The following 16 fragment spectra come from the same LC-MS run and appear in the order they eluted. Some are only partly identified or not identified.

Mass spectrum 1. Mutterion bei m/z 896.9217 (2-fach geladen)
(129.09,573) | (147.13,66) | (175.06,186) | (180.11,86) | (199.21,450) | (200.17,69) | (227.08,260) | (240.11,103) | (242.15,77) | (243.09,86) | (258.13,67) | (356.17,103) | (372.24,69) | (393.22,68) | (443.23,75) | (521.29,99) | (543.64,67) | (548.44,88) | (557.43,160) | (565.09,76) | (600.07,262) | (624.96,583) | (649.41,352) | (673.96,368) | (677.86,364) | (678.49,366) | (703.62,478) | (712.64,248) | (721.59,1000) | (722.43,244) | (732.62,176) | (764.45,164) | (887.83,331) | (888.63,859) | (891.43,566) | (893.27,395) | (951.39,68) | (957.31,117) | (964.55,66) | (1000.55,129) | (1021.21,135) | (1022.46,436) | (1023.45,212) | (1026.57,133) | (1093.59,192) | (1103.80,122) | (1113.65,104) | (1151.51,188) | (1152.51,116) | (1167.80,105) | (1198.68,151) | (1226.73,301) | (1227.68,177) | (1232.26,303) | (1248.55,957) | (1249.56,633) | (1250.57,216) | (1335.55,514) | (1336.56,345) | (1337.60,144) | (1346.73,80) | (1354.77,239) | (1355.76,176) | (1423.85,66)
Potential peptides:
#1 ESLKSPEEEDQQAFR	secure, 99%
Peak annotations:
mz,ion
175.06,y1
393.22,y3
521.29,y4
649.41,y5
764.45,y6
893.27,y7
1022.46,y8
1151.51,y9
1248.55,y10
624.96,y10(2+)
1335.55,y11
732.62,y12(2+)
887.83,parent-18(2+)
1023.45,y8 M+1
1152.51,y9 M+1
1249.56,y10 M+1
1336.56,y11 M+1

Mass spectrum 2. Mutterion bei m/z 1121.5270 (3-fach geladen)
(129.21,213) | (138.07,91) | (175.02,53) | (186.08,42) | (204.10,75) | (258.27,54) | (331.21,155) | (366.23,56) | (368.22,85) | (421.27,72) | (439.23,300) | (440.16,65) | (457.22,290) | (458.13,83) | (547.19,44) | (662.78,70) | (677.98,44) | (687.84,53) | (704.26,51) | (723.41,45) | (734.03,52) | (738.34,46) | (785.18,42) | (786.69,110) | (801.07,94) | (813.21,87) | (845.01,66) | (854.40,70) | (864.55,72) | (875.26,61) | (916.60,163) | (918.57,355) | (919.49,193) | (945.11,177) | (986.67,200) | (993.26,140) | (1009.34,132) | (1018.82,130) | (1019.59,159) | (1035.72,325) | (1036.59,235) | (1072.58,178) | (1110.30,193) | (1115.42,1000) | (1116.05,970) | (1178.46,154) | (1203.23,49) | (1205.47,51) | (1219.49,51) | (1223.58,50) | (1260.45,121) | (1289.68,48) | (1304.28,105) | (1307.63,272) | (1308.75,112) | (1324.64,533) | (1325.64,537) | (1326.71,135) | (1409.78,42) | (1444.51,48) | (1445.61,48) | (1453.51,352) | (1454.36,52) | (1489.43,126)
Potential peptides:
#1 EQKAPCVSESQSAGAGPANAATQGKEGPYSEPSK as its M+1 isotope	favoured, 80%
#2 EQKAPCVSESQSAGAGPAN[+0.9840]AATQGKEGPYSEPSK	outside chance, 5%
#3 other	outside chance, 15%
The 1 Da shift has two readings: isotope or deamidation.
Peak annotations (first sequence):
mz,ion
331.21,y3
547.19,y5
864.55,y8
993.26,y9
1178.46,y11
704.26,y13(2+)
916.60,y18(2+)
945.11,y19(2+)
1009.34,y21(2+)
1260.45,y26(2+)
1453.51,y30(2+)
1035.72,y32(3+)
258.27,b2
457.22,b4
1289.68,y12-17
368.22,b3-18
439.23,b4-18
738.34,b7-18
1019.59,b22-18(2+)
1445.61,a15
1115.42,parent-18(3+)
458.13,b4 M+1

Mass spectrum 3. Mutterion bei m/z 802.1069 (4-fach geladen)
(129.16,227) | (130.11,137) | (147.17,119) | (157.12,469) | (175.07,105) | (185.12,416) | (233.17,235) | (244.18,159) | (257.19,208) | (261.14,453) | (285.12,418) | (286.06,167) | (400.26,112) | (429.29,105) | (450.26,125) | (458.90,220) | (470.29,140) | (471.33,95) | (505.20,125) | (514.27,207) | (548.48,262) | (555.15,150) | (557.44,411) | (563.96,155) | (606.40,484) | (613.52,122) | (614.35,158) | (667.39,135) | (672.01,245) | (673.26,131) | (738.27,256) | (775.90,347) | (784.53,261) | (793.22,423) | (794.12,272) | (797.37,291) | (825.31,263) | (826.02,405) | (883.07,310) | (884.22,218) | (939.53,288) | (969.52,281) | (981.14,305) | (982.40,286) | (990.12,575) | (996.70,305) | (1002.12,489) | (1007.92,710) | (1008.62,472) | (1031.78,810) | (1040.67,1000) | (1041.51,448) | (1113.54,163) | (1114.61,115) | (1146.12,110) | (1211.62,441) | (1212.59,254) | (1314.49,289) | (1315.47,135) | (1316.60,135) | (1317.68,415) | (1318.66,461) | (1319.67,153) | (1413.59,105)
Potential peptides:
#1 LADNQNKDQVTTLDVHVCD[-18.0106]CEGTVNNCM[+15.9949]K	uncertain, 50%
#2 LADNQNKDQVTTLDVHVCDCE[-18.0106]GTVNNCM[+15.9949]K	outside chance, 15%
#3 LADNQNKDQVTTLDVHVCDCEGT[-18.0106]VNNCM[+15.9949]K	outside chance, 15%
#4 other	outside chance, 20%
Too few site-determining ions to place the modification firmly.
Peak annotations (first sequence):
mz,ion
147.17,y1
606.40,y11(2+)
1314.49,y12
1413.59,y13
775.90,y14(2+)
883.07,y16(2+)
939.53,y17(2+)
990.12,y18(2+)
1040.67,y19(2+)
969.52,y26(3+)
1007.92,y27(3+)
1031.78,y28(3+)
185.12,b2
784.53,b7
450.26,b8(2+)
563.96,b10(2+)
614.35,b11(2+)
129.16,y1-18
157.12,a2
514.27,b9(2+) or a5
825.31,y7 or y15(2+)
1211.62,y11 or y22(2+)
1315.47,y12 M+1

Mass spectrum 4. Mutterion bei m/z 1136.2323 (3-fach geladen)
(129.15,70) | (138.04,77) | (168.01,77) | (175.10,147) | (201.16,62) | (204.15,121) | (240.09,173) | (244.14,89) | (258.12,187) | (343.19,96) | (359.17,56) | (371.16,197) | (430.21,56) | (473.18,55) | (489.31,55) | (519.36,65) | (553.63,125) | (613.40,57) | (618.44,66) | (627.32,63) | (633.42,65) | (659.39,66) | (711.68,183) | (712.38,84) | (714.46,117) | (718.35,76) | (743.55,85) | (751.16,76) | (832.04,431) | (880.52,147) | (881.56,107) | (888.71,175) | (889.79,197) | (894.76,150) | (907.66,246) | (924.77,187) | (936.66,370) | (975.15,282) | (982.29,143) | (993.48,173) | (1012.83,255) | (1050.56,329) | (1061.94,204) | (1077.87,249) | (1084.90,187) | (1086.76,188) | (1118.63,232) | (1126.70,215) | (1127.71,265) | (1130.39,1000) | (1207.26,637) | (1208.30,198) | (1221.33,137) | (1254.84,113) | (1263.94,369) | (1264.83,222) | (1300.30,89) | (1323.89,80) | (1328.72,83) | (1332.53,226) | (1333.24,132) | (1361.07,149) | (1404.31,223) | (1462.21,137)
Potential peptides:
#1 GSIILDSGHLSTASSSDDLKGEEGSFRGSVLQR as its M+1 isotope	outside chance, 35%
#2 GSIILDSGHLSTASSSDDLKGEEGSFRGSVLQ[+0.9840]R	outside chance, 5%
#3 other	uncertain, 60%
Peak annotations (first sequence):
mz,ion
175.10,y1
659.39,y6
618.44,y11(2+)
711.68,y13(2+)
832.04,y15(2+)
889.79,y16(2+)
1207.26,y23(2+)
1263.94,y24(2+)
1332.53,y25(2+)
888.71,y25(3+)
1361.07,y26(2+)
907.66,y26(3+)
1404.31,y27(2+)
936.66,y27(3+)
975.15,y28(3+)
1050.56,y30(3+)
258.12,b3
371.16,b4
743.55,b8
880.52,b9
993.48,b10
627.32,b13(2+)
1254.84,y24-18(2+)
240.09,b3-18
343.19,a4
1012.83,y29(3+) or b21-18(2+)
1077.87,y20(2+) or b32(3+)
881.56,b9 M+1

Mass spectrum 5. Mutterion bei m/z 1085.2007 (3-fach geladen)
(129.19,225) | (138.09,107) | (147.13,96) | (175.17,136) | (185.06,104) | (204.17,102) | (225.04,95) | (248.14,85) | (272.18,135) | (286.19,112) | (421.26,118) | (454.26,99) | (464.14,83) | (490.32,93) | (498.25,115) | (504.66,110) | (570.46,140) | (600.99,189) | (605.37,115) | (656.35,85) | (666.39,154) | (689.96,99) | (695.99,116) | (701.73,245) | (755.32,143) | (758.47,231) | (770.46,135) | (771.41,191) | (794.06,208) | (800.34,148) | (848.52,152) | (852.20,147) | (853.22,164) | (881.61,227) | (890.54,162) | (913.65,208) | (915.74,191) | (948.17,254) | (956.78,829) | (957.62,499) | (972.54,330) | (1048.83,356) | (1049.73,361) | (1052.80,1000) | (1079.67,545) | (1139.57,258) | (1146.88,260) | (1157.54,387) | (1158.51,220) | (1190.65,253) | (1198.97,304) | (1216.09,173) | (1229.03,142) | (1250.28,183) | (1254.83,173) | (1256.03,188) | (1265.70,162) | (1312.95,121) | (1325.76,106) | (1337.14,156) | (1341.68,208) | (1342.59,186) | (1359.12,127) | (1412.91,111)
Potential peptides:
#1 HSSGEQETSTLPSPPLLTTVEDVNQDNKTK as its M+1 isotope	probable, 95%
Peak annotations:
mz,ion
147.13,y1
248.14,y2
490.32,y4
605.37,y5
1190.65,y10
695.99,y12(2+)
956.78,y17(2+)
1048.83,y19(2+)
1198.97,y22(2+)
225.04,b2
185.06,b4(2+)
498.25,b5
755.32,b7
1157.54,b11
1341.68,b13
881.61,b17(2+)
129.19,y1-18
1139.57,b11-18
1158.51,b11 M+1
1342.59,b13 M+1

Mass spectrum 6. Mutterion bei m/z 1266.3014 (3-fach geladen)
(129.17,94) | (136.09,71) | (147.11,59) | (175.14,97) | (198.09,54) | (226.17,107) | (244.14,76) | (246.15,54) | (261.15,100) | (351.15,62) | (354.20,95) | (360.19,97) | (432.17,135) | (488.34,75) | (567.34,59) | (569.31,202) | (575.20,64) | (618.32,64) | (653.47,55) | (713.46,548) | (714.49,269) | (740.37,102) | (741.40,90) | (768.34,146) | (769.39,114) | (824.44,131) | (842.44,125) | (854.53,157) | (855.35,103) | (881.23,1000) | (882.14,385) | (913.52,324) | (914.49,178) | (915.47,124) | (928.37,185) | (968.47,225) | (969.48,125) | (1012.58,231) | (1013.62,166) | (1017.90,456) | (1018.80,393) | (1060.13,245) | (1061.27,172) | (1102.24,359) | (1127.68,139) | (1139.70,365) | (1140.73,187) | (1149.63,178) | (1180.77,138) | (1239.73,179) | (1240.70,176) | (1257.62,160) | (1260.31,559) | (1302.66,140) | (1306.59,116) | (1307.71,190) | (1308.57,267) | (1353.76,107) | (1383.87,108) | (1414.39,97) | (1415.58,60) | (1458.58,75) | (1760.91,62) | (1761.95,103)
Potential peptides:
#1 TTQENGHISPENQGVDITTYQELNLVAEPQKVNK as its M+2 isotope	favoured, 80%
#2 TTQENGHISPENQGVDITTYQELN[+0.9840]LVAEPQKVNK as its M+1 isotope	outside chance, 5%
#3 other	outside chance, 15%
The 1 Da shift has two readings: isotope or deamidation.
Peak annotations (first sequence):
mz,ion
147.11,y1
261.15,y2
360.19,y3
488.34,y4
713.46,y6
842.44,y7
913.52,y8
1012.58,y9
1239.73,y11
1102.24,y19(2+)
1414.39,y25(2+)
768.34,b7
881.23,b8
968.47,b9
1308.57,b12
854.53,b16(2+)
129.17,y1-18
244.14,y2-17
824.44,y7-18
175.14,a2
740.37,a7
432.17,a4 or b8-18(2+)
136.09,immonium Y
714.49,y6 M+1
882.14,b8 M+1
914.49,y8 M+1
969.48,b9 M+1
1013.62,y9 M+1
1240.70,y11 M+1

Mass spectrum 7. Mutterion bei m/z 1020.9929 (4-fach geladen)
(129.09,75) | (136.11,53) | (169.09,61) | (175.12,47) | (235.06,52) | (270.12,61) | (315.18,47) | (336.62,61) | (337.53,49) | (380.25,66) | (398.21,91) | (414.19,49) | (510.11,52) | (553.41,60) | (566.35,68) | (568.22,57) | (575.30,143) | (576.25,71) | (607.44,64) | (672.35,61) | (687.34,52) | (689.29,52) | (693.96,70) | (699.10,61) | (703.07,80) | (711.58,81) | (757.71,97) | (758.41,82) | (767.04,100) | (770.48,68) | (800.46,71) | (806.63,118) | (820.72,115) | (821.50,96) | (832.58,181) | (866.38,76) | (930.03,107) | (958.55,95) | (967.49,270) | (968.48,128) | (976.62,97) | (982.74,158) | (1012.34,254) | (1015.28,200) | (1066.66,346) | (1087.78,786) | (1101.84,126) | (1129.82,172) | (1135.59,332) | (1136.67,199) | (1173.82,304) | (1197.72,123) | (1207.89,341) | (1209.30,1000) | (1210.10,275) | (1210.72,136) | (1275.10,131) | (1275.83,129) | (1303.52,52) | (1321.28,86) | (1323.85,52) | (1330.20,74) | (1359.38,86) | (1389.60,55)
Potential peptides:
#1 RPSYAPPPTPAPATQMPSTPGFVGYNPYSHLAYNNYR as its M+1 isotope	favoured, 80%
#2 other	outside chance, 20%
Peak annotations:
mz,ion
175.12,y1
566.35,y4
800.46,y6
1066.66,y18(2+)
711.58,y18(3+)
1209.30,y21(2+)
806.63,y21(3+)
982.74,y26(3+)
575.30,b5
672.35,b6
336.62,b6(2+)
967.49,b9
1135.59,b11
568.22,b11(2+)
1303.52,b13
703.07,b14(2+)
767.04,b15(2+)
832.58,b16(2+)
129.09,a1
136.11,immonium Y
576.25,b5 M+1
968.48,b9 M+1
1136.67,b11 M+1

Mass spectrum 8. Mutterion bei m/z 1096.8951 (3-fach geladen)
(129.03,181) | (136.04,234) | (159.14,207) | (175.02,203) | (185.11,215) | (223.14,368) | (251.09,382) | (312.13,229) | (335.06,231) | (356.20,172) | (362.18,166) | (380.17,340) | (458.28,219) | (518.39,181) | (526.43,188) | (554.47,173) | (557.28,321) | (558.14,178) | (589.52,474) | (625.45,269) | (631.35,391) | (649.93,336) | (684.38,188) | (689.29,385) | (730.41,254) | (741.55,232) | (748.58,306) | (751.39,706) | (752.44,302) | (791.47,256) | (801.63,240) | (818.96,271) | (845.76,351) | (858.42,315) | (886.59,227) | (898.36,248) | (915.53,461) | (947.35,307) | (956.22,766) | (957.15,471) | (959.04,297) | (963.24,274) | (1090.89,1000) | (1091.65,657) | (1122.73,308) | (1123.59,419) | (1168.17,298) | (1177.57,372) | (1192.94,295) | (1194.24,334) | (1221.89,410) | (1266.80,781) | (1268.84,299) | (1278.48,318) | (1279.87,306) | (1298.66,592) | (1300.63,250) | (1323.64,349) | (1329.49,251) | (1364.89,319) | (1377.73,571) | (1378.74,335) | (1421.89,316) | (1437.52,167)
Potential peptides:
#1 RIQAGPQPEEAAEPVDFSSSYLGQVLNTRK as its M+1 isotope	probable, 90%
Peak annotations:
mz,ion
518.39,y4
631.35,y5
730.41,y6
858.42,y7
915.53,y8
458.28,y8(2+)
956.22,y17(2+)
526.43,b5
312.13,b6(2+)
751.39,b7
1177.57,b11
589.52,b11(2+)
1377.73,b13
689.29,b13(2+)
1279.87,b24(2+)
1329.49,b25(2+)
380.17,b3-18
129.03,a1 or y1-18
136.04,immonium Y
752.44,b7 M+1
1378.74,b13 M+1

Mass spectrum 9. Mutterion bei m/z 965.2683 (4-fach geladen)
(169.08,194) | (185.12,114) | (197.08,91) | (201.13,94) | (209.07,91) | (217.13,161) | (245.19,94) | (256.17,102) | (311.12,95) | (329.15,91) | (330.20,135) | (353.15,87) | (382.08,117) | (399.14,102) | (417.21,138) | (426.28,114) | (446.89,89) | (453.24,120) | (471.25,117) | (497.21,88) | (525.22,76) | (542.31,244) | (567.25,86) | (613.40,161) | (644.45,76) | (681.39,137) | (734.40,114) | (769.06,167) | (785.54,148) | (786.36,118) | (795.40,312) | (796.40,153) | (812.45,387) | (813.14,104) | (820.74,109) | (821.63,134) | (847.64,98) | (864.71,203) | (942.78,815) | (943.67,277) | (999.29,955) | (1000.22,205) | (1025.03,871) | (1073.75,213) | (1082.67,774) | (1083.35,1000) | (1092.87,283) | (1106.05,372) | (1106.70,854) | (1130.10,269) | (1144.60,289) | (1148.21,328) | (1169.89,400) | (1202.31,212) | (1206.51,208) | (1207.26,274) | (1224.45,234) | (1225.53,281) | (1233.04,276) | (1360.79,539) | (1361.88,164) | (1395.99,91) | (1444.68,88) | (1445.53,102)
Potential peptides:
#1 EQAAAAPFPSPAPASPAISVIGVSAGGHTLSRPPPAQVPR as its M+1 isotope	uncertain, 60%
#2 EQAAAAPFPSPAPASPAISVIGVSAGGHTLSRPPPAQ[+0.9840]VPR	outside chance, 20%
#3 other	outside chance, 20%
The 1 Da shift has two readings: isotope or deamidation.
Peak annotations (first sequence):
mz,ion
785.54,y15(2+)
864.71,y17(2+)
942.78,y19(2+)
999.29,y20(2+)
1233.04,y25(2+)
1395.99,y29(2+)
1444.68,y30(2+)
1025.03,y32(3+)
1073.75,y33(3+)
1106.05,y34(3+)
329.15,b3
471.25,b5
542.31,b6
1144.60,b25(2+)
353.15,y3-18
311.12,b3-18
382.08,b4-18
453.24,b5-18
525.22,b6-17

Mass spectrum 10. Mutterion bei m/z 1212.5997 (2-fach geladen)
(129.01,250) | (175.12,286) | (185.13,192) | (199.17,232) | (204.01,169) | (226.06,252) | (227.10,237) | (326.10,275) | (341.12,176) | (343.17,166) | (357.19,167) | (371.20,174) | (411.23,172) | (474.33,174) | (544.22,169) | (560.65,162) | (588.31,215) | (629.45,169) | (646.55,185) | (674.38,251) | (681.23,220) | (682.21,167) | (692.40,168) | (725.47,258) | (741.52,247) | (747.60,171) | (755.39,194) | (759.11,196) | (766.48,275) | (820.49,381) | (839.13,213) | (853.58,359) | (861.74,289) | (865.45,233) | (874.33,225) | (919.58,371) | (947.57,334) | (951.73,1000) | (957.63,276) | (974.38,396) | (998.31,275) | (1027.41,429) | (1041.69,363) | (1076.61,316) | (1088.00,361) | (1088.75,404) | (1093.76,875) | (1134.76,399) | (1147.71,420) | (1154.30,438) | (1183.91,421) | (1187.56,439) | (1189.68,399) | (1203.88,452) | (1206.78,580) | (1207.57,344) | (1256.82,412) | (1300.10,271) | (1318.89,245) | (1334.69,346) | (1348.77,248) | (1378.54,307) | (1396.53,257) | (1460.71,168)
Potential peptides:
#1 KETAMINWDQPAEAIHNWIR as its M+1 isotope	probable, 90%
Peak annotations:
mz,ion
175.12,y1
474.33,y3
588.31,y4
725.47,y5
1206.78,y10
1334.69,y11
674.38,b6
974.38,b8
820.49,y6-18
341.12,b3-18
544.22,b5-17
957.63,b8-17

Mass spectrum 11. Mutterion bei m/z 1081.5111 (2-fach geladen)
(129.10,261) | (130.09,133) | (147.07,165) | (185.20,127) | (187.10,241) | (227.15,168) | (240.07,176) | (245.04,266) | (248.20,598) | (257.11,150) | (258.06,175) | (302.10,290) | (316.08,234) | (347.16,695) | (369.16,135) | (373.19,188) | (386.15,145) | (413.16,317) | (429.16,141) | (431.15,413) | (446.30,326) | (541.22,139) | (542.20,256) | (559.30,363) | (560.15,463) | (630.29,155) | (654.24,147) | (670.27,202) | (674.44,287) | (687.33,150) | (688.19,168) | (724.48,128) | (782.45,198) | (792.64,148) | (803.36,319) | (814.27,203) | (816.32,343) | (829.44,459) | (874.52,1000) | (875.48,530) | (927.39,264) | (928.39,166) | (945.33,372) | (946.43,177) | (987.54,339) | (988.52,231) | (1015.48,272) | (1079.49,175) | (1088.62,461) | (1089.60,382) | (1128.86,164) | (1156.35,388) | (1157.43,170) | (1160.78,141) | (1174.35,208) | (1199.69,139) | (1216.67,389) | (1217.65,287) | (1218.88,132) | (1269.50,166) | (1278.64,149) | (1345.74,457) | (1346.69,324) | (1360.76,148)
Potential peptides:
#1 EQDVLLS[+79.9663]HQDTKQEGGLGK	favoured, 70%
#2 other	outside chance, 30%
Peak annotations:
mz,ion
147.07,y1
431.15,y5
560.15,y6
688.19,y7
816.32,y8
258.06,b2
373.19,b3
129.10,y1-18
187.10,y2-17
413.16,y5-18
542.20,y6-18
1015.48,y10-17
240.07,b2-18
874.52,b16-98(2+)
670.27,a6 or y7-18

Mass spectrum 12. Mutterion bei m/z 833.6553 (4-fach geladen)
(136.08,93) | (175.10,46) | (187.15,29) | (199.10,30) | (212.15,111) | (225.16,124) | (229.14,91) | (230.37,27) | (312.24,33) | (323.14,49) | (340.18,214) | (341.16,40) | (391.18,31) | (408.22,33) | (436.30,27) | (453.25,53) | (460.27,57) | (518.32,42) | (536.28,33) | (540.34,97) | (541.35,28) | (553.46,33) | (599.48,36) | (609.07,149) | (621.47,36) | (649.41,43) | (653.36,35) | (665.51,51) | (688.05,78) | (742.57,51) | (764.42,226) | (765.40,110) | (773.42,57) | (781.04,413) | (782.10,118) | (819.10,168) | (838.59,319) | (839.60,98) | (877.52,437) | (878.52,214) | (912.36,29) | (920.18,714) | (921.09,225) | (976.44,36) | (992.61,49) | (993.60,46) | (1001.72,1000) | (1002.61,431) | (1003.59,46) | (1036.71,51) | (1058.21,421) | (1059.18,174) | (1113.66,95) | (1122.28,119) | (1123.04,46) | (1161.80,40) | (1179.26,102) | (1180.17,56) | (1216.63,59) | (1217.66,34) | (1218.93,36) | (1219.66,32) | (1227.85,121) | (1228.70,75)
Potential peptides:
#1 SHPTILDIPNQLYYDGELQACADVVDRER as its M+1 isotope	favoured, 70%
#2 SHPTILDIPNQ[+0.9840]LYYDGELQACADVVDRER	outside chance, 5%
#3 SHPTILDIPN[+0.9840]QLYYDGELQACADVVDRER	outside chance, 5%
#4 SHPTILDIPNQLYYDGELQ[+0.9840]ACADVVDRER	outside chance, 5%
#5 other	outside chance, 15%
Peak annotations (first sequence):
mz,ion
175.10,y1
460.27,y3
773.42,y6
688.05,y12(2+)
781.04,y14(2+)
838.59,y15(2+)
920.18,y16(2+)
1001.72,y17(2+)
1058.21,y18(2+)
1122.28,y19(2+)
1179.26,y20(2+)
1227.85,y21(2+)
819.10,y21(3+)
225.16,b2
212.15,b4(2+)
536.28,b5
649.41,b6
764.42,b7
877.52,b8
1216.63,b11
609.07,b11(2+)
665.51,b12(2+)
518.32,b5-18
136.08,immonium Y
765.40,b7 M+1
878.52,b8 M+1
1217.66,b11 M+1

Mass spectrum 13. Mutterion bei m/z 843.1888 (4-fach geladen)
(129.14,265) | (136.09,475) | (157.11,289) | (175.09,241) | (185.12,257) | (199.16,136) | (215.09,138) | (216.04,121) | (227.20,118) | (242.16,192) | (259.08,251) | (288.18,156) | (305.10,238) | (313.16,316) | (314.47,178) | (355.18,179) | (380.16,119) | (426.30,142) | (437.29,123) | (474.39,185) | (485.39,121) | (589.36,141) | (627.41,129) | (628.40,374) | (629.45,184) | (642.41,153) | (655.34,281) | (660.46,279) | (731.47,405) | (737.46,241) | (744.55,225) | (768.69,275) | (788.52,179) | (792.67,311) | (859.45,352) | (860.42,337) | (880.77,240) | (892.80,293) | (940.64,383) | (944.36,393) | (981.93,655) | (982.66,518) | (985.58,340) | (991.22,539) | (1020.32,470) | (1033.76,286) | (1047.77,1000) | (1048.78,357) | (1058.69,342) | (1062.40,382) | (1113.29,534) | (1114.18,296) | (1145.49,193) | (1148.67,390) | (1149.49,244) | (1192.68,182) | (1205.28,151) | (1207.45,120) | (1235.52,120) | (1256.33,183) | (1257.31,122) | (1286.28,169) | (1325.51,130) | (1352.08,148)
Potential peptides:
#1 ALQLLQMYYEGKFPCLEEKVLETPQEIR as its M+1 isotope	probable, 90%
Peak annotations:
mz,ion
175.09,y1
288.18,y2
642.41,y5
985.58,y8
792.67,y13(2+)
892.80,y15(2+)
1058.69,y18(2+)
1286.28,y21(2+)
1352.08,y22(2+)
944.36,y23(3+)
981.93,y24(3+)
1062.40,y26(3+)
185.12,b2
313.16,b3
426.30,b4
1192.68,b20(2+)
1235.52,b10-18
136.09,immonium Y

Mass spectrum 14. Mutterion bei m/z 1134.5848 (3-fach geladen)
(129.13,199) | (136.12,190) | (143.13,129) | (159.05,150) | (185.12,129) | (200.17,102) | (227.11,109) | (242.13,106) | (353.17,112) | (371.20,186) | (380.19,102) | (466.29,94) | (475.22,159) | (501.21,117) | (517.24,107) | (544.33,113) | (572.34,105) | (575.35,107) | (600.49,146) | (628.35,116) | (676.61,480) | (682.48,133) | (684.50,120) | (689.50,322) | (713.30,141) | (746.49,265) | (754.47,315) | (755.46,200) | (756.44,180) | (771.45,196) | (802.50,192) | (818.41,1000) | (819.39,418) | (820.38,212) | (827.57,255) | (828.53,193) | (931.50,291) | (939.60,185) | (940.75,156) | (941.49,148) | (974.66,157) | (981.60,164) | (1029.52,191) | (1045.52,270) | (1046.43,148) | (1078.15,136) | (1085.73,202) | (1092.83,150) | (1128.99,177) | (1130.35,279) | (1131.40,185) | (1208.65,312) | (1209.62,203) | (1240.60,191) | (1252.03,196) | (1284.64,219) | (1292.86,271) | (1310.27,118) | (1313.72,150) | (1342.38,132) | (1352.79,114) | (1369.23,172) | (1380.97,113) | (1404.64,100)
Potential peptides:
#1 AVDQSVLLLKPESELSPSWIYNLPGM[+15.9949]QQNK as its M+1 isotope	uncertain, 45%
#2 AVDQSVLLLKPESELSPSWIYN[+0.9840]LPGM[+15.9949]QQNK	uncertain, 40%
#3 other	outside chance, 15%
The 1 Da shift has two readings: isotope or deamidation.
Peak annotations (first sequence):
mz,ion
517.24,y4
818.41,y7
931.50,y8
466.29,y8(2+)
1045.52,y9
1208.65,y10
754.47,y12(2+)
501.21,b5
600.49,b6
713.30,b7
939.60,b9
1380.97,b13
1369.23,b25(2+)
129.13,y1-18
371.20,y3-18
143.13,a2
572.34,a6
1352.79,a13
136.12,immonium Y
159.05,immonium W
819.39,y7 M+1
1046.43,y9 M+1
1209.62,y10 M+1

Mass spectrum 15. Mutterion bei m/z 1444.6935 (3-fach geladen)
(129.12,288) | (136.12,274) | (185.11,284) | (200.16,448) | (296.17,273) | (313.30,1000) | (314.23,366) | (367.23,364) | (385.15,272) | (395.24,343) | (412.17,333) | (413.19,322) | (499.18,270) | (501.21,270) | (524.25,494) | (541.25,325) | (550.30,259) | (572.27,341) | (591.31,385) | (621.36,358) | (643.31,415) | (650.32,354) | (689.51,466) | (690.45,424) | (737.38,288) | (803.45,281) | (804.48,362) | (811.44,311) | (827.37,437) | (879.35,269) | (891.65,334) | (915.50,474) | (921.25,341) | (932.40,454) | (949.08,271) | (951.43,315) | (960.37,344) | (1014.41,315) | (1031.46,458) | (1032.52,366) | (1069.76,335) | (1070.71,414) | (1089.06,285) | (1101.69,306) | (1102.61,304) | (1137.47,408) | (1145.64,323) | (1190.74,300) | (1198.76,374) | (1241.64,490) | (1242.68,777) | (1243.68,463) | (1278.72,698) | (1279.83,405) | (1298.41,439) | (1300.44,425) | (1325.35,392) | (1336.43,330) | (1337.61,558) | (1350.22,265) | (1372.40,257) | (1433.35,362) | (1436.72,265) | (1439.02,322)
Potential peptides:
#1 QALVEFEDVLGACNAVNYAADNQIYIAGHPAFVN[+0.9840]YSTSQK	outside chance, 20%
#2 QALVEFEDVLGACNAVNYAADNQIYIAGHPAFVNYSTSQK as its M+1 isotope	outside chance, 10%
#3 Q[+0.9840]ALVEFEDVLGACNAVNYAADNQIYIAGHPAFVNYSTSQK	outside chance, 5%
#4 QALVEFEDVLGACNAVNYAADN[+0.9840]QIYIAGHPAFVNYSTSQK	outside chance, 5%
#5 other	uncertain, 60%
Peak annotations (first sequence):
mz,ion
550.30,y5
1145.64,y10
1242.68,y11
1436.72,y13
949.08,y17(2+)
1198.76,y22(2+)
1337.61,y24(2+)
200.16,b2
313.30,b3
412.17,b4
541.25,b5
932.40,b8
1031.46,b9
129.12,y1-18
296.17,b3-17
1439.02,parent-18(3+)
136.12,immonium Y
1032.52,b9 M+1
1243.68,y11 M+1

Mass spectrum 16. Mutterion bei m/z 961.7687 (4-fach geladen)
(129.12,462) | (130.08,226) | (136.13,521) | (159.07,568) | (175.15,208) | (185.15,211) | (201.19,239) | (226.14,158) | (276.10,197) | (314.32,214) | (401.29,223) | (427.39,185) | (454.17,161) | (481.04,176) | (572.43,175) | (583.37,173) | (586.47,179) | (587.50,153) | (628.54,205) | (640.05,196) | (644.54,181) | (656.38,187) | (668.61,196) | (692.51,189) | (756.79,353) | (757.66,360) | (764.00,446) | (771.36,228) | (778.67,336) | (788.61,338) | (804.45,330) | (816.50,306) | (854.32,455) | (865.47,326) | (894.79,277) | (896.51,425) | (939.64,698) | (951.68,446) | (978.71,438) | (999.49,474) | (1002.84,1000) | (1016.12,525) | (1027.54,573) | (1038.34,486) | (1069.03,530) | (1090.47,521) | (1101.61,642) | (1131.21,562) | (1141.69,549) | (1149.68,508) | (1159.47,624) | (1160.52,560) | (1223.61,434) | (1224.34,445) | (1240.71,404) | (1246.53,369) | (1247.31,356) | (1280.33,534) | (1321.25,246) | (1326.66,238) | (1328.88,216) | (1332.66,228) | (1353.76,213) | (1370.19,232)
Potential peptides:
#1 SREIFLSQPILLELEAPLKICGDIHGQYYDLLR as its M+1 isotope	uncertain, 55%
#2 other	uncertain, 45%
Peak annotations:
mz,ion
175.15,y1
401.29,y3
201.19,y3(2+)
1027.54,y8
1002.84,y17(2+)
1038.34,y18(2+)
692.51,y18(3+)
1159.47,y20(2+)
1223.61,y21(2+)
1280.33,y22(2+)
586.47,b10(2+)
764.00,b13(2+)
939.64,b25(3+)
226.14,b2-18
816.50,y21(3+) or b7-17
136.13,immonium Y

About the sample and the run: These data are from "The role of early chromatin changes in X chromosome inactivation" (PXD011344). Species: Mus musculus. Recorded for this sample: strain: TX1072 female embryonic stem cell line or derived clone; material: embryonic stem cell nuclear extract; extract: anti-FLAG immunoprecipitation, on-bead digest. Digest: trypsin. Acquisition: HCD on Orbitrap Fusion. The fragment scans are low resolution (about ±0.5 m/z).